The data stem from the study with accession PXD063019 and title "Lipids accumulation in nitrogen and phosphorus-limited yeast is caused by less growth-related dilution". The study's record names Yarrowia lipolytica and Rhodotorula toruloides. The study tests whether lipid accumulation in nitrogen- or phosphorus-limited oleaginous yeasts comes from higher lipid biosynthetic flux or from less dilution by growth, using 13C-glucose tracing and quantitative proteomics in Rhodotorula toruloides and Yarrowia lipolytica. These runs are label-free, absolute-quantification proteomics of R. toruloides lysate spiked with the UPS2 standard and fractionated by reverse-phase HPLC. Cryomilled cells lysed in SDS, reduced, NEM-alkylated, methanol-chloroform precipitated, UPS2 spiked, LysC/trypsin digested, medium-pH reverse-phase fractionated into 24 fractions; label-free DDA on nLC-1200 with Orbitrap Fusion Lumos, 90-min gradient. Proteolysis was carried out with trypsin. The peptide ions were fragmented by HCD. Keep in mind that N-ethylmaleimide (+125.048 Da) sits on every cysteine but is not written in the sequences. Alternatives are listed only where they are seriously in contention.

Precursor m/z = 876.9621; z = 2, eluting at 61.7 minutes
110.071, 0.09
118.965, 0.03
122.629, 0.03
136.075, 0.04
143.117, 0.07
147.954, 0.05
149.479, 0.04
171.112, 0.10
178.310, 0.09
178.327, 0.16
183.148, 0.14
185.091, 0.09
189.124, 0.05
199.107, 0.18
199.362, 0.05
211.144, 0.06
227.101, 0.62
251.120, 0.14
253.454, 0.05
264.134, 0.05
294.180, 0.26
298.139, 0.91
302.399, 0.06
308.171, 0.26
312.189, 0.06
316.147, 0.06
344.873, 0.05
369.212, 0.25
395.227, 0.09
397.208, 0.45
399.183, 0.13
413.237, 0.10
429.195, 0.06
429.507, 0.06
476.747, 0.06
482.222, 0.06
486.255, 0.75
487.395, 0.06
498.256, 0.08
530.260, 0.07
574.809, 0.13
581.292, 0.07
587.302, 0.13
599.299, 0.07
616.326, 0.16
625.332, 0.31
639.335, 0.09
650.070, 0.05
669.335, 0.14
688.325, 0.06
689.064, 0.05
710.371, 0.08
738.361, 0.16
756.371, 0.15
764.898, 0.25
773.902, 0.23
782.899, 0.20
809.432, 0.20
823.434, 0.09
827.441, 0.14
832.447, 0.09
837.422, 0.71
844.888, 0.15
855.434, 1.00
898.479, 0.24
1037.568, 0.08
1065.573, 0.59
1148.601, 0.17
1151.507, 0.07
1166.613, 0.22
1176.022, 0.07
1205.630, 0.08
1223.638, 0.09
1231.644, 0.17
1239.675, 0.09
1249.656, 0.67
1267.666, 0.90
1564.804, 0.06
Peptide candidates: {"VAHPTYSVPITTPEAVA": "99%"}
Theoretical neutral mass: 1751.9094 Da | Share of listed intensity explained: 76% | Cleavages seen: 12 of 16 | Peptide ends: one end was not made by the enzyme | Order not shown by the fragments: P4-Y6, P13-A15
Interpreted peaks: 110.07 immonium H | 136.08 immonium Y | 143.12 a2 | 171.11 b2 | 183.15 int PI-CO | 189.12 y2 | 199.11 int PT | 211.14 int PI | 227.10 int PE | 294.18 int PIT-H2O | 298.14 int PEA | 308.17 b3 | 312.19 int PIT | 397.21 int PEAV | 413.24 int PITT | 429.20 int TTPE | 476.75 b9^2 | 486.26 y5 | 574.81 b11-H2O^2 | 587.30 y6 | 625.33 b12-H2O^2 | 639.34 int PITTPE | 669.34 b6 | 738.36 b7-H2O | 756.37 b7 | 773.90 b15-H2O^2 | 782.90 b15^2 | 823.43 b16-H2O^2 | 827.44 y16^2 | 832.45 b16^2 | 837.42 b8-H2O | 855.43 b8 | 898.48 y9 | 1065.57 b10 | 1148.60 b11-H2O | 1166.61 b11 | 1239.68 a12 | 1249.66 b12-H2O | 1267.67 b12 | 1564.80 b15